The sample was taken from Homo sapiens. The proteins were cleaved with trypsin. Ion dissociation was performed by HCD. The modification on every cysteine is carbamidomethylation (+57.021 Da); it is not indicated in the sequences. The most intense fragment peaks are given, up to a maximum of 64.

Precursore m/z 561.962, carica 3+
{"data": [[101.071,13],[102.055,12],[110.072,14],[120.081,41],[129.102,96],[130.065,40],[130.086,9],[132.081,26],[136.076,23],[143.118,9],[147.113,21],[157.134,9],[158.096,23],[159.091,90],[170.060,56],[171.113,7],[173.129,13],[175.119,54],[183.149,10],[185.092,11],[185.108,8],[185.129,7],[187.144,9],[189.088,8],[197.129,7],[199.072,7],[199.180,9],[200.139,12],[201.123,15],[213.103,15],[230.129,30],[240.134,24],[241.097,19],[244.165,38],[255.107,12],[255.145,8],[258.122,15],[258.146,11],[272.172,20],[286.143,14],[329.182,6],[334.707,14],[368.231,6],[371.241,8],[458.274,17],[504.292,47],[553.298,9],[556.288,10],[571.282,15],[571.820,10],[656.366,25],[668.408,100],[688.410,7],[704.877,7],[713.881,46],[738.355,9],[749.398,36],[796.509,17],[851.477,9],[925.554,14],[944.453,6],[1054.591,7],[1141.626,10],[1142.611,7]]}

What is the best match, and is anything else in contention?
WAN[+0.9840]GLSEEKPLSVPR
ID confidence: secure
Runners-up: none

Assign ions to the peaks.
E immonium (102.06); internal-GL-CO (143.12); W immonium (159.09); internal-GL (171.11); internal-LS-CO (173.13); y1 (175.12); internal-VP (197.13); internal-LS (201.12); a2 (230.13); internal-EK-H2O (240.13); y2-NH3 (255.15); b2 (258.12); internal-EK (258.15); y2 (272.17); y6(2+) (334.71); y3 (371.24); y4 (458.27); prec-NH3(3+) (556.29); y12(2+) (656.37); y6 (668.41); y13-H2O(2+) (704.88); y13(2+) (713.88); y14(2+) (749.40); y7 (796.51); y8 (925.55); y9 (1054.59); y10 (1141.63)

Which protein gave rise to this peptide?
Transmembrane protein 161A (TMEM161A, Q9NX61), residues 64 to 78.

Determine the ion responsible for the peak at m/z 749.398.
mz=749.398; ion=y14(2+); description=the last 14 residues (ANGLSEEKPLSVPR), charge 2+

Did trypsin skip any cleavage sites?
Count: 0.